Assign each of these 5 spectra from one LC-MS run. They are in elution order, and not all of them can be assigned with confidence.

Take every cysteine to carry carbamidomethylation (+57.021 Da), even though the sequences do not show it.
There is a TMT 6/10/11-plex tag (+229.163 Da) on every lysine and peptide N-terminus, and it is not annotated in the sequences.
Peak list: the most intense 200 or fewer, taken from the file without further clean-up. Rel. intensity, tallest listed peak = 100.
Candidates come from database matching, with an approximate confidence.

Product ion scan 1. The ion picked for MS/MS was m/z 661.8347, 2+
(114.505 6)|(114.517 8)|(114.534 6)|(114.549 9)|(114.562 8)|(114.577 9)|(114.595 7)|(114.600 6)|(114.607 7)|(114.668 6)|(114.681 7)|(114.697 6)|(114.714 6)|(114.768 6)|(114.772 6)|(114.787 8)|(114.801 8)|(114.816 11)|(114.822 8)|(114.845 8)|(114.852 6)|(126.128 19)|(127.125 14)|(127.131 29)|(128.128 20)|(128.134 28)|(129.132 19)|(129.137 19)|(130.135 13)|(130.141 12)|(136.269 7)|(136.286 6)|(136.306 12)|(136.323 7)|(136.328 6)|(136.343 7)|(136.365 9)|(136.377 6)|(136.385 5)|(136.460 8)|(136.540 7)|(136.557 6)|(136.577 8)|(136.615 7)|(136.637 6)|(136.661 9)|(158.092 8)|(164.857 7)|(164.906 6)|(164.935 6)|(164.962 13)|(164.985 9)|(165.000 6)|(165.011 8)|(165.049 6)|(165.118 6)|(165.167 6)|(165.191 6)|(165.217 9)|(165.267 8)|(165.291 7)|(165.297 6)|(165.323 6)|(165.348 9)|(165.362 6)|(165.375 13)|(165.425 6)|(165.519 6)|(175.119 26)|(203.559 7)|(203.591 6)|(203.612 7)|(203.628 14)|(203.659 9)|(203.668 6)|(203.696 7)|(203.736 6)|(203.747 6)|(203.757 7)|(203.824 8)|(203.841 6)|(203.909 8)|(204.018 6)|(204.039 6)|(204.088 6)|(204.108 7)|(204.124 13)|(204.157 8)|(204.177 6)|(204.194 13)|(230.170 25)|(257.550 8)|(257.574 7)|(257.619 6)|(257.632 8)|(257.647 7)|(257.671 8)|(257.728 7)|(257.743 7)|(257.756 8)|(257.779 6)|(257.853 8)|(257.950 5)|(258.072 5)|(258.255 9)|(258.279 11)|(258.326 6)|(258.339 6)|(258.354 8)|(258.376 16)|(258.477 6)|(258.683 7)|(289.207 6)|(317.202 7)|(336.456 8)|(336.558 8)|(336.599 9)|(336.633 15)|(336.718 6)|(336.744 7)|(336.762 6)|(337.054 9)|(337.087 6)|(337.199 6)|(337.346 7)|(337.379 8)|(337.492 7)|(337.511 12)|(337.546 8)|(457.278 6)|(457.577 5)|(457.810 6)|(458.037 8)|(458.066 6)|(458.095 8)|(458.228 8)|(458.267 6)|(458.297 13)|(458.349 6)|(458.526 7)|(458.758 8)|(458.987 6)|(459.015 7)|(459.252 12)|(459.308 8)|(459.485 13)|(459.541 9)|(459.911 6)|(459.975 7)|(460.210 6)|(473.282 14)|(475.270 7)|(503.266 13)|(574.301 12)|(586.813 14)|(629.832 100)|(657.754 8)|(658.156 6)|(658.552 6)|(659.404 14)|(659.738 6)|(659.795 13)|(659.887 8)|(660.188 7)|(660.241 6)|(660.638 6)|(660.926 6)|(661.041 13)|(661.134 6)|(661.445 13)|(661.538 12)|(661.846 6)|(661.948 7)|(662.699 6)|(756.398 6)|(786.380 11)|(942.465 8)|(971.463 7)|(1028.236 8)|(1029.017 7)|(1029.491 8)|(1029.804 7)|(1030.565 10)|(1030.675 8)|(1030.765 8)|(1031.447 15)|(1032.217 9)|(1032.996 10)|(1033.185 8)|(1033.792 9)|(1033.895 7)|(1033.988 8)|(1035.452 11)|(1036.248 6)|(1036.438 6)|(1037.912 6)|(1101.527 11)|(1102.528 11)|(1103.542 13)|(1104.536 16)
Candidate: SGEAM[Oxidation]EQGLR
Match probability: 0.90
Mods: oxidation on M5
Share of listed intensity explained: 24%
Order taken from the database: G2-E3, M5-E6, Q7-G8
Fragment assignments:
  175.119 y_1+
  473.282 y_4+
  317.202 b_1+
  503.266 b_3+
  574.301 b_4+
  1035.452 b_8+
  158.092 y_1-NH3+
  756.398 y_7-CH4SO+
  942.465 y_9-CH4SO+
  786.380 b_6-CH4SO+
  971.463 b_8-CH4SO+
  289.207 a_1+
  475.270 a_3+
  629.832 p-CH4SO++
  230.170 cleaved tag
  126.128 tag reporter
  127.125 tag reporter
  127.131 tag reporter
  128.128 tag reporter
  128.134 tag reporter
  129.132 tag reporter
  129.137 tag reporter
  130.135 tag reporter
  130.141 tag reporter

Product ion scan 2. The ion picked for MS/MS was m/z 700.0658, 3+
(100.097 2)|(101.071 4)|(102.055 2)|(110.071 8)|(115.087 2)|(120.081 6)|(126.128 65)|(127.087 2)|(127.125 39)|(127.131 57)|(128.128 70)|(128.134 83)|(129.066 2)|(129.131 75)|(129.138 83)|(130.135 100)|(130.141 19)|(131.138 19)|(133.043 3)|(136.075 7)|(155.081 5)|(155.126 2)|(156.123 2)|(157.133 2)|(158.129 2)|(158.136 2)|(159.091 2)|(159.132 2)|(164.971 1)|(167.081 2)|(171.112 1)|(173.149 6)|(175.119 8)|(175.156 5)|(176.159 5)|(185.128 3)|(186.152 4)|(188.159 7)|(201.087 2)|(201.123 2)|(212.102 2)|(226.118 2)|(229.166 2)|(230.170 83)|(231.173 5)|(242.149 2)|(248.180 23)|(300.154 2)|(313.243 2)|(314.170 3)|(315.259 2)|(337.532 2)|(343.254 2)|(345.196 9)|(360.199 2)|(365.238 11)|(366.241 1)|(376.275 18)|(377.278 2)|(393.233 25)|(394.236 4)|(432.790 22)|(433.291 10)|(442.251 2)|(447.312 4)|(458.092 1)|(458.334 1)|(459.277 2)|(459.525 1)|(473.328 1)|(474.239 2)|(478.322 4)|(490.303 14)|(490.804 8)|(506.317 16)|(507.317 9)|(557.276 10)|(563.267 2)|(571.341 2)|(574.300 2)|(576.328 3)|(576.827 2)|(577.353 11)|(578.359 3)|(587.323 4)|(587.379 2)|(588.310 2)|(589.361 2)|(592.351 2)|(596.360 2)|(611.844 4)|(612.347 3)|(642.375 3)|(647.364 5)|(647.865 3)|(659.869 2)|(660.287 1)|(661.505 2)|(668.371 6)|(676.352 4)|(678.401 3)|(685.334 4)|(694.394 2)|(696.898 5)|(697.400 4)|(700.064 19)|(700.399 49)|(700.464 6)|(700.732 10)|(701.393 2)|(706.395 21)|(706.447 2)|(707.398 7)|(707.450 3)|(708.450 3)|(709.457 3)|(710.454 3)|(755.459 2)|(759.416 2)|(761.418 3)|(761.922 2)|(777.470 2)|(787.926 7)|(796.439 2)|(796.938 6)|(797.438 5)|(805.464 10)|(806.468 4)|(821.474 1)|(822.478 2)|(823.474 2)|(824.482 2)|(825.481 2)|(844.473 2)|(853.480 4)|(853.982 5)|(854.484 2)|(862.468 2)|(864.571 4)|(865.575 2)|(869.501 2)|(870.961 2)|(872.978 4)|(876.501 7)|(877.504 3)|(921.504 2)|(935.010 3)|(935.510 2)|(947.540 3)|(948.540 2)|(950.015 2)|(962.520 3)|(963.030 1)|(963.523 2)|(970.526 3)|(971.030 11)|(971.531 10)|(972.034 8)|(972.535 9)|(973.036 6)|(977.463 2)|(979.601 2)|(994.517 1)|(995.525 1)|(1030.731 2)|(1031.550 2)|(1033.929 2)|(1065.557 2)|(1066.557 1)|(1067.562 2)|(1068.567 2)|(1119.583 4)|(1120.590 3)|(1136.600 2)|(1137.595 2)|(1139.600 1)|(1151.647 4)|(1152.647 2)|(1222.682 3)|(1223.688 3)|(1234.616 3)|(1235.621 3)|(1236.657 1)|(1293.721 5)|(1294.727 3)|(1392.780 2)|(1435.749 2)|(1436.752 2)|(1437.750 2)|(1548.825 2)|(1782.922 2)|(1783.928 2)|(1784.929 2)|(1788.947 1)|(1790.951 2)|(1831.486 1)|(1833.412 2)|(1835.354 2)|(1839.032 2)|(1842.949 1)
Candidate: YLAEIVLIDDFSNK
Match probability: 0.75
Lower-ranked matches: YLAEVILIDDFSNK - 0.15
Fragment assignments, taking the likeliest candidate:
  376.275 y_1+
  1067.562 y_7+
  1392.780 y_10+
  696.898 y_10++
  761.418 y_11++
  796.938 y_12++
  853.480 y_13++
  393.233 b_1+
  506.317 b_2+
  577.353 b_3+
  706.395 b_4+
  787.926 y_12-H2O++
  844.473 y_13-H2O++
  365.238 a_1+
  478.322 a_2+
  678.401 a_4+
  694.394 p-NH3+++
  700.064 p+++
  314.170 int LAE
  102.055 imm E
  120.081 imm F
  136.075 imm Y
  230.170 cleaved tag
  126.128 tag reporter
  127.125 tag reporter
  127.131 tag reporter
  128.128 tag reporter
  128.134 tag reporter
  129.131 tag reporter
  129.138 tag reporter
  130.135 tag reporter
  130.141 tag reporter
  131.138 tag reporter
  231.173 cleaved tag 13C
  366.241 a_1+ 13C
  377.278 y_1+ 13C
  394.236 b_1+ 13C
  507.317 b_2+ 13C
  578.359 b_3+ 13C
  697.400 y_10++ 13C
  707.398 b_4+ 13C
  761.922 y_11++ 13C
  797.438 y_12++ 13C
  853.982 y_13++ 13C
  854.484 y_13++ 13C2
  1068.567 y_7+ 13C

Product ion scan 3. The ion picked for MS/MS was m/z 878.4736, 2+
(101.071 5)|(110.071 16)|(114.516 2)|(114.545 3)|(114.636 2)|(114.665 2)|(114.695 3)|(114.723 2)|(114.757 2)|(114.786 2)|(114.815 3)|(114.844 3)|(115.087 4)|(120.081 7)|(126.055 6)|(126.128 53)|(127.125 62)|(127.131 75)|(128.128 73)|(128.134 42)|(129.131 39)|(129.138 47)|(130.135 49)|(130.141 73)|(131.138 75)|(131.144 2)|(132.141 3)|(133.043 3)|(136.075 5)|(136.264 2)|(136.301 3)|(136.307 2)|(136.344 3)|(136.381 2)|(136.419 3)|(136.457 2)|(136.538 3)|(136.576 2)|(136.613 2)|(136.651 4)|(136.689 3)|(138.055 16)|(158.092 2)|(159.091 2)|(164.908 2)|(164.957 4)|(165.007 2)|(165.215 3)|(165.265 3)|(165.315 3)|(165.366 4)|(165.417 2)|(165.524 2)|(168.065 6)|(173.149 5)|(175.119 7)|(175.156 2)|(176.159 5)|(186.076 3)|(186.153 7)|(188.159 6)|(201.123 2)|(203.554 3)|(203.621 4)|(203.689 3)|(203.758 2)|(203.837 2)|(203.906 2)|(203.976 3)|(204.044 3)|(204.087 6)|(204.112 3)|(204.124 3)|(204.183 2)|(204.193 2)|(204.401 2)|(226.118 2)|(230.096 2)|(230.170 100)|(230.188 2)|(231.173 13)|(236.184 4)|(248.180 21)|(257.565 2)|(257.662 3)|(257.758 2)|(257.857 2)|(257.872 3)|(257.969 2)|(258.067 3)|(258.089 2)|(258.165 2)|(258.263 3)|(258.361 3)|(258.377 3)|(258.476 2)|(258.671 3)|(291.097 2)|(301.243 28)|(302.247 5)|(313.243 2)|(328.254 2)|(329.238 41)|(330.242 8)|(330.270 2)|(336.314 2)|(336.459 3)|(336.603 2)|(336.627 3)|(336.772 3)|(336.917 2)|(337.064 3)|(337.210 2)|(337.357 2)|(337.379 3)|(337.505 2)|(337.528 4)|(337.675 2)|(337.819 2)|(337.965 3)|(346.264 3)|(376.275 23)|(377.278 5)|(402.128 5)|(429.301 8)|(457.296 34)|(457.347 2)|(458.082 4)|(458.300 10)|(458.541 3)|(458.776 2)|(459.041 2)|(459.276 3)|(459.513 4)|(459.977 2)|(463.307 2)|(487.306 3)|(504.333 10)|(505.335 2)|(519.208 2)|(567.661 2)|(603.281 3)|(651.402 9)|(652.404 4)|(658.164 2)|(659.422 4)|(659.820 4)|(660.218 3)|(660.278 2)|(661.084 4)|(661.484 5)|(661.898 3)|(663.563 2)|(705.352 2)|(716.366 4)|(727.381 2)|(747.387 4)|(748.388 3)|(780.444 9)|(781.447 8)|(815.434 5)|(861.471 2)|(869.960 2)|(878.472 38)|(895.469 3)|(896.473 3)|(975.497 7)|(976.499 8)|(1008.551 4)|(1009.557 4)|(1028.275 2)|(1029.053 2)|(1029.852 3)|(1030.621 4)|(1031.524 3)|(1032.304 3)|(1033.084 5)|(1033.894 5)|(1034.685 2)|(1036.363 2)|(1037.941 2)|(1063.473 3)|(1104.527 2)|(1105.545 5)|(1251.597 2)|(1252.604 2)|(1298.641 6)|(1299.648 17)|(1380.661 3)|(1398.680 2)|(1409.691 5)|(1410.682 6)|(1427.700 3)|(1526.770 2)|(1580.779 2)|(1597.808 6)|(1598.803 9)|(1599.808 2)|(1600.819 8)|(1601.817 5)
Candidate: IIEM[Oxidation]M[Oxidation]PEFQK
Match probability: 0.90
Mods: oxidation on M4 and oxidation on M5
Share of listed intensity explained: 55%
Order taken from the database: I1-P6
Fragment assignments:
  376.275 y_1+
  504.333 y_2+
  651.402 y_3+
  780.444 y_4+
  976.499 b_6+
  1105.545 b_7+
  1252.604 b_8+
  1380.661 b_9+
  487.306 y_2-NH3+
  869.960 p-NH3++
  878.472 p++
  101.071 imm Q
  120.081 imm F
  230.170 cleaved tag
  126.128 tag reporter
  127.125 tag reporter
  127.131 tag reporter
  128.128 tag reporter
  128.134 tag reporter
  129.131 tag reporter
  129.138 tag reporter
  130.135 tag reporter
  130.141 tag reporter
  131.138 tag reporter
  131.144 tag reporter
  132.141 tag reporter 13C
  231.173 cleaved tag 13C
  377.278 y_1+ 13C
  505.335 y_2+ 13C
  652.404 y_3+ 13C
  781.447 y_4+ 13C

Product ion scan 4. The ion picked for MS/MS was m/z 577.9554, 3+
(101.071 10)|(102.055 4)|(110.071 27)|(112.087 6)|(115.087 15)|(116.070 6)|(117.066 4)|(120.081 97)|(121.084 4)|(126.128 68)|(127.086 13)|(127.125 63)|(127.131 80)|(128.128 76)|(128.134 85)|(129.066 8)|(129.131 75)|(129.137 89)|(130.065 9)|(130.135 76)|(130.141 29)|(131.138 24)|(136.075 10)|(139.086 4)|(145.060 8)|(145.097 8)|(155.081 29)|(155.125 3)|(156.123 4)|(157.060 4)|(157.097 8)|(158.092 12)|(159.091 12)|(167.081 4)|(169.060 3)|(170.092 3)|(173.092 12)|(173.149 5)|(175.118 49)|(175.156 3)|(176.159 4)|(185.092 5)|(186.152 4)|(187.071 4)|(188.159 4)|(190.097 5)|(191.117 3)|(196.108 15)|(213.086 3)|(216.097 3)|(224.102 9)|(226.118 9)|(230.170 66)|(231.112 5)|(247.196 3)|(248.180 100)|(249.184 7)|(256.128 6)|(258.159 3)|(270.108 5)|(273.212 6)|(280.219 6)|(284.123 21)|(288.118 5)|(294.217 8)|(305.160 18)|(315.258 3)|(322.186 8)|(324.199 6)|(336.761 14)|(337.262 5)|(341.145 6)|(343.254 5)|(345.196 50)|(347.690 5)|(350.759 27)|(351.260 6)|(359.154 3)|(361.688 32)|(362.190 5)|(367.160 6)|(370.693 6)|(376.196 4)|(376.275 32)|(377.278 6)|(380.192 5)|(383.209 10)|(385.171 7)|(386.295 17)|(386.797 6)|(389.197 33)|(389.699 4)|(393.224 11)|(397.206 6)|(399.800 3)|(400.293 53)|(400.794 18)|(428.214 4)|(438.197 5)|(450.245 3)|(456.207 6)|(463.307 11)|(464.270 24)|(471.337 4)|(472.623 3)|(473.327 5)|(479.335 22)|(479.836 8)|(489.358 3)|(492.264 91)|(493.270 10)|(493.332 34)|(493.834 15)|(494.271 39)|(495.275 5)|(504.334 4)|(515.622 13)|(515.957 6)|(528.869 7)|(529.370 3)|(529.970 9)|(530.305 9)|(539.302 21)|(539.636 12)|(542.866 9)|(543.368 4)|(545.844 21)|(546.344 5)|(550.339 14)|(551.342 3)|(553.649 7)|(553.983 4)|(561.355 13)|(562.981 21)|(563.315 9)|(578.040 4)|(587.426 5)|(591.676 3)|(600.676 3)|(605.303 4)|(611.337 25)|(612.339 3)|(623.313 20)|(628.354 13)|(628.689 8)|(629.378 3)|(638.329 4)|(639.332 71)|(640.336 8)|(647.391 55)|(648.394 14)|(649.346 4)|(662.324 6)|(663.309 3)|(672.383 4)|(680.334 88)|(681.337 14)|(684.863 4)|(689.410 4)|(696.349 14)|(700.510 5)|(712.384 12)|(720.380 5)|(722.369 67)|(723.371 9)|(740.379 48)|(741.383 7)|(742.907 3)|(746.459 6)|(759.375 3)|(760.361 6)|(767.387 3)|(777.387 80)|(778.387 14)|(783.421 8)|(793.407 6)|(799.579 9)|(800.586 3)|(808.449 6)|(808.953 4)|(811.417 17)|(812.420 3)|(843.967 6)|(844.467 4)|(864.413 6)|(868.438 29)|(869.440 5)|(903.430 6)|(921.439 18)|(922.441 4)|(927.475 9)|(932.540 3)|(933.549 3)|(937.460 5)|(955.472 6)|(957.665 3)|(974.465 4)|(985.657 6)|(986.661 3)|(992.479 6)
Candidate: DFFTAGSPGETAFR
Match probability: 0.99
Mods: only the fixed ones
Share of listed intensity explained: 64%
Order taken from the database: none
Fragment assignments:
  175.118 y_1+
  322.186 y_2+
  393.224 y_3+
  494.271 y_4+
  623.313 y_5+
  680.334 y_6+
  777.387 y_7+
  389.197 y_7++
  864.413 y_8+
  921.439 y_9+
  992.479 y_10+
  345.196 b_1+
  492.264 b_2+
  639.332 b_3+
  740.379 b_4+
  811.417 b_5+
  868.438 b_6+
  955.472 b_7+
  158.092 y_1-NH3+
  305.160 y_2-NH3+
  376.196 y_3-NH3+
  605.303 y_5-H2O+
  662.324 y_6-H2O+
  663.309 y_6-NH3+
  759.375 y_7-H2O+
  760.361 y_7-NH3+
  380.192 y_7-H2O++
  903.430 y_9-H2O+
  974.465 y_10-H2O+
  722.369 b_4-H2O+
  793.407 b_5-H2O+
  937.460 b_7-H2O+
  464.270 a_2+
  611.337 a_3+
  712.384 a_4+
  783.421 a_5+
  927.475 a_7+
  101.071 int AG-CO
  117.066 int GS-CO
  127.086 int PG-CO
  129.066 int AG
  145.060 int GS
  145.097 int TA-CO
  155.081 int PG
  157.097 int SP-CO
  167.081 int SP-H2O
  169.060 int GE-H2O
  173.092 int TA
  185.092 int SP
  187.071 int GE
  216.097 int AGS
  270.108 int GET-H2O
  284.123 int PGE
  288.118 int GET
  359.154 int GETA
  385.171 int PGET
  456.207 int PGETA
  102.055 imm E
  112.087 imm R-NH3
  120.081 imm F
  230.170 cleaved tag
  126.128 tag reporter
  127.125 tag reporter
  127.131 tag reporter
  128.128 tag reporter
  128.134 tag reporter
  129.131 tag reporter
  129.137 tag reporter
  130.135 tag reporter
  130.141 tag reporter
  131.138 tag reporter
  121.084 imm F 13C
  389.699 y_7++ 13C
  493.270 b_2+ 13C
  495.275 y_4+ 13C
  612.339 a_3+ 13C
  640.336 b_3+ 13C
  681.337 y_6+ 13C
  723.371 b_4-H2O+ 13C
  741.383 b_4+ 13C
  778.387 y_7+ 13C
  812.420 b_5+ 13C
  869.440 b_6+ 13C
  922.441 y_9+ 13C

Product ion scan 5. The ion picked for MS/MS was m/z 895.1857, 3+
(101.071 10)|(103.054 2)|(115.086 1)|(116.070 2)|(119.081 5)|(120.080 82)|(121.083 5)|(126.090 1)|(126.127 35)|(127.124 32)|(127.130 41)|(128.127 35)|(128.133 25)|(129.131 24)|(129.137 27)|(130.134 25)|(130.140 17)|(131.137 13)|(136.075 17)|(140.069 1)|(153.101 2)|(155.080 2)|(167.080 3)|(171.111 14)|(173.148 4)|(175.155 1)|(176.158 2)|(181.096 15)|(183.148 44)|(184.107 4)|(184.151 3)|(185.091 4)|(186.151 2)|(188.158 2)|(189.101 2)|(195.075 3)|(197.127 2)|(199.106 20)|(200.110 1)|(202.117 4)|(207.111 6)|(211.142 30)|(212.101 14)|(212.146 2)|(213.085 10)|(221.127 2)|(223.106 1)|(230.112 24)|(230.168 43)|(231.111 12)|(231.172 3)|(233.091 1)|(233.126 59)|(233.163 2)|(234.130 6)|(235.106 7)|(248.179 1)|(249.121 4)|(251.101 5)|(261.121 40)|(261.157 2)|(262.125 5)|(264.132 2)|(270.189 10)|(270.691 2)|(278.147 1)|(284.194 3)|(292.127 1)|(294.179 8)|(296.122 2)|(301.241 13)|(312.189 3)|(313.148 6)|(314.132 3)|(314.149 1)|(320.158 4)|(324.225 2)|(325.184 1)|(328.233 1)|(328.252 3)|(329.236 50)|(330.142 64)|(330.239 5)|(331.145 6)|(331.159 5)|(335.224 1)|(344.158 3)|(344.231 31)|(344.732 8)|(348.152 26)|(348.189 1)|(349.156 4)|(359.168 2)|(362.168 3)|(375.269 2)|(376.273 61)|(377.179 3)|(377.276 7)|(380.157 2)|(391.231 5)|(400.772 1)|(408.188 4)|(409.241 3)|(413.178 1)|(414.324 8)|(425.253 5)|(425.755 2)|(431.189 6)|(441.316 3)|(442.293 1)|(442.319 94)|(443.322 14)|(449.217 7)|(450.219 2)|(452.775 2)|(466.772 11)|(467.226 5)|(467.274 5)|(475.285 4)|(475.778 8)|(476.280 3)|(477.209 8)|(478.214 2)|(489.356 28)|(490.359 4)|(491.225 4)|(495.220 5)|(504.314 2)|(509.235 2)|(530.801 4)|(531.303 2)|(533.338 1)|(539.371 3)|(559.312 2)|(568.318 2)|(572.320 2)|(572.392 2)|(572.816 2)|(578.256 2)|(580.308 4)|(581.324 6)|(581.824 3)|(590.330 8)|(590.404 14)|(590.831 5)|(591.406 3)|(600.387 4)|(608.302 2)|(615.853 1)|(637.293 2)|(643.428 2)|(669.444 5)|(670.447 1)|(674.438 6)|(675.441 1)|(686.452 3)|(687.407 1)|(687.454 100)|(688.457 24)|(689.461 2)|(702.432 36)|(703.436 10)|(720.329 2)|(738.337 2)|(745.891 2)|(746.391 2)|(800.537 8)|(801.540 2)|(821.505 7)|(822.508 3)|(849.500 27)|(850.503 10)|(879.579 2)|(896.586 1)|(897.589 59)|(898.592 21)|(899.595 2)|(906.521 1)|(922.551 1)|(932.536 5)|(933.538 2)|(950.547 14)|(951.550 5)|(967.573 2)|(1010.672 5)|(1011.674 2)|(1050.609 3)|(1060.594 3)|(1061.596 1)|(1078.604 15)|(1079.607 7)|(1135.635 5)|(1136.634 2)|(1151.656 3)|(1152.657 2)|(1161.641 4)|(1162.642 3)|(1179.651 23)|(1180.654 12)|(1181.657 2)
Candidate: VIPYFTQTPYSFLPLPTIK
Match probability: 0.99
Mods: only the fixed ones
Share of listed intensity explained: 87%
Order taken from the database: P9-F12
Fragment assignments:
  376.273 y_1+
  489.356 y_2+
  590.404 y_3+
  687.454 y_4+
  344.231 y_4++
  800.537 y_5+
  400.772 y_5++
  897.589 y_6+
  1010.672 y_7+
  329.236 b_1+
  442.319 b_2+
  539.371 b_3+
  702.432 b_4+
  849.500 b_5+
  950.547 b_6+
  1078.604 b_7+
  1179.651 b_8+
  572.392 y_3-H2O+
  669.444 y_4-H2O+
  335.224 y_4-H2O++
  879.579 y_6-H2O+
  932.536 b_6-H2O+
  1060.594 b_7-H2O+
  1161.641 b_8-H2O+
  301.241 a_1+
  414.324 a_2+
  674.438 a_4+
  821.505 a_5+
  922.551 a_6+
  1050.609 a_7+
  1151.656 a_8+
  171.111 int TP-CO
  181.096 int TP-H2O
  183.148 int IP-CO
  199.106 int TP
  202.117 int TQ-CO
  207.111 int SF-CO
  211.142 int IP
  212.101 int TQ-H2O
  221.127 int FT-CO
  223.106 int YS-CO
  230.112 int TQ
  231.111 int FT-H2O
  233.091 int YS-H2O
  233.126 int PY-CO
  233.163 int FL-CO
  235.106 int SF
  249.121 int FT
  251.101 int YS
  261.121 int PY
  261.157 int FL
  294.179 int LPT-H2O
  312.189 int LPT
  313.148 int TQT-H2O
  324.225 int LPL
  330.142 int PYS-H2O
  331.159 int TQT
  344.158 int TPY-H2O
  348.152 int PYS
  348.189 int SFL
  359.168 int FTQ-H2O
  362.168 int TPY
  377.179 int FTQ
  408.188 int PYF
  409.241 int PLPT
  495.220 int PYSF
  509.235 int PYFT
  608.302 int PYSFL
  637.293 int PYFTQ
  738.337 int PYFTQT
  101.071 imm Q
  120.080 imm F
  136.075 imm Y
  230.168 cleaved tag
  126.127 tag reporter
  127.124 tag reporter
  127.130 tag reporter
  128.127 tag reporter
  128.133 tag reporter
  129.131 tag reporter
  129.137 tag reporter
  130.134 tag reporter
  130.140 tag reporter
  131.137 tag reporter
  121.083 imm F 13C
  184.151 int IP-CO 13C
  200.110 int TP 13C
  212.146 int IP 13C
  231.172 cleaved tag 13C
  234.130 int PY-CO 13C
  262.125 int PY 13C
  314.149 int TQT-H2O 13C
  330.239 b_1+ 13C
  331.145 int PYS-H2O 13C
  344.732 y_4++ 13C
  349.156 int PYS 13C
  377.276 y_1+ 13C
  443.322 b_2+ 13C
  490.359 y_2+ 13C
  591.406 y_3+ 13C
  670.447 y_4-H2O+ 13C
  675.441 a_4+ 13C
  688.457 y_4+ 13C
  689.461 y_4+ 13C2
  703.436 b_4+ 13C
  801.540 y_5+ 13C
  822.508 a_5+ 13C
  850.503 b_5+ 13C
  898.592 y_6+ 13C
  899.595 y_6+ 13C2
  933.538 b_6-H2O+ 13C
  951.550 b_6+ 13C
  1011.674 y_7+ 13C
  1061.596 b_7-H2O+ 13C
  1079.607 b_7+ 13C
  1152.657 a_8+ 13C
  1162.642 b_8-H2O+ 13C
  1180.654 b_8+ 13C
  1181.657 b_8+ 13C2

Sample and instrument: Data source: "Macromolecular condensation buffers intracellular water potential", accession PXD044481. Species sampled: Mus musculus. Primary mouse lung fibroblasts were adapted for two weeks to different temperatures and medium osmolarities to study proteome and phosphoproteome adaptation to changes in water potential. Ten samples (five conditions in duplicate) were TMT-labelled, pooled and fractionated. Sample conditions: material: primary lung fibroblasts; tmt channels: control, hypoosmotic, hyperosmotic, low temperature, high temperature (duplicates) mixed in one run. Cleavage enzyme: trypsin. The instrument in this experiment was Q Exactive; ions were fragmented by HCD.